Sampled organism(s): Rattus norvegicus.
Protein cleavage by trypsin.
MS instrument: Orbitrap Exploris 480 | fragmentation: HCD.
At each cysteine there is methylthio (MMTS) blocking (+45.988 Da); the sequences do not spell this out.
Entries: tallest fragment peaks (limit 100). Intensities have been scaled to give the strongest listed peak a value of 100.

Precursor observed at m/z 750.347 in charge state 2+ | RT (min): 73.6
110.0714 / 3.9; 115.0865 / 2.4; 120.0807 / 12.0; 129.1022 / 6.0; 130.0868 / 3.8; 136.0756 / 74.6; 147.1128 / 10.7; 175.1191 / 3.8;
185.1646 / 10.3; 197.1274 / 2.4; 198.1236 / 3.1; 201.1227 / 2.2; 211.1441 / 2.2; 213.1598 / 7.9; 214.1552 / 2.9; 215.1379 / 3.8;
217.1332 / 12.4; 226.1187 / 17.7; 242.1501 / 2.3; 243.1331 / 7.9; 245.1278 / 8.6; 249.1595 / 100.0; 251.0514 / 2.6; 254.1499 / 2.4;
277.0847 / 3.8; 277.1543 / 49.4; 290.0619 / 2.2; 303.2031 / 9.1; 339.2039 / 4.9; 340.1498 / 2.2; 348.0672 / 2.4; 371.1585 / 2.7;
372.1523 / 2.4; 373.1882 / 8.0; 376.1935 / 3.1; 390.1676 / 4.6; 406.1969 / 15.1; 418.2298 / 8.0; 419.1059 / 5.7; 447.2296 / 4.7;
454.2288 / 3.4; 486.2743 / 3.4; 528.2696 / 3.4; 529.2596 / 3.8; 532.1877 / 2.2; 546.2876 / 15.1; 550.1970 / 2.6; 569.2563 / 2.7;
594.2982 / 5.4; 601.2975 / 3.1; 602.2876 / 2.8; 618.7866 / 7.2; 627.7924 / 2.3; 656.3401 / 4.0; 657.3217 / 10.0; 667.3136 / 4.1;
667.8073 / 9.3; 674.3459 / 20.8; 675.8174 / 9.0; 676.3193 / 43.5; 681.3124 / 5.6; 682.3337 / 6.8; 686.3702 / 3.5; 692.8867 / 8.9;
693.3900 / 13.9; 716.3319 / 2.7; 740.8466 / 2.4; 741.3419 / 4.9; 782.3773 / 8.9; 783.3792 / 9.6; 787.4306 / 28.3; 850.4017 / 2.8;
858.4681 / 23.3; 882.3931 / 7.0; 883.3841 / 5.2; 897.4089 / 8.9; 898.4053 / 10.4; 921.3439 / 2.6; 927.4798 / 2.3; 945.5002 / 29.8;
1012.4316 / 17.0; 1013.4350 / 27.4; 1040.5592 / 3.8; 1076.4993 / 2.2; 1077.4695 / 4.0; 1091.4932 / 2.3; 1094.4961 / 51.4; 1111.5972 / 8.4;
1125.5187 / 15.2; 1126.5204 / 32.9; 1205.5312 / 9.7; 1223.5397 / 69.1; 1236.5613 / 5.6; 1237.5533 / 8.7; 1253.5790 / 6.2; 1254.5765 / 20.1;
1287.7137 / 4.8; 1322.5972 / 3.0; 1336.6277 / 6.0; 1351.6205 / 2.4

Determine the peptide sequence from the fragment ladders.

The precursor's neutral mass is 1498.679 Da, given m/z 750.347 and charge 2+.

y series, C-terminal residue first, counted from water plus a proton (19.018):
y1 147.1128: +128.0950 = K
y ion 303.2031: +156.0903 = possibly R, or G + V (order not shown)
y ion 418.2298: +115.0267 = D
y ion 546.2876: +128.0578 = Q
y ion 674.3459: +128.0583 = Q
y ion 787.4306: +113.0847 = L/I
y ion 858.4681: +71.0375 = A
y ion 945.5002: +87.0321 = S
y ion 1094.4961: +148.9959 = C(+45.99)
y ion 1223.5397: +129.0436 = E
y ion 1336.6277: +113.0880 = L/I
Last y ion to whole peptide (MH+): 163.06 = Y

b series read N-terminus first; origin at a proton (1.007):
b2 277.1543: +276.1470 = possibly L/I + Y (order not shown)
b3 406.1969: +129.0426 = E

Together the steps give YLECSALQQD<156.0903>K, with each open stretch written as its mass. L is written for L/I.

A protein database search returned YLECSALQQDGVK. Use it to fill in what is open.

156.0903: GV, 156.090 by calculation
The whole peptide comes to 1498.680 Da, against 1498.679 measured.

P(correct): 99%
Fragment matches:
m/z 129.1022: y_1-H2O
m/z 130.0868: y_1-NH3
m/z 136.0756: immonium Y
m/z 147.1128: y_1
m/z 214.1552: LQ-CO internal
m/z 215.1379: LE-CO internal
m/z 242.1501: LQ internal
m/z 243.1331: LE internal
m/z 249.1595: a_2
m/z 277.1543: b_2
m/z 303.2031: y_3
m/z 372.1523: QQD internal
m/z 406.1969: b_3
m/z 418.2298: y_4
m/z 529.2596: y_5-NH3
m/z 546.2876: y_5
m/z 656.3401: y_6-H2O
m/z 657.3217: y_6-NH3
m/z 674.3459: y_6
m/z 741.3419: parent-H2O 2+
m/z 787.4306: y_7
m/z 858.4681: y_8
m/z 945.5002: y_9
m/z 1077.4695: y_10-NH3
m/z 1094.4961: y_10
m/z 1205.5312: y_11-H2O
m/z 1223.5397: y_11
m/z 1336.6277: y_12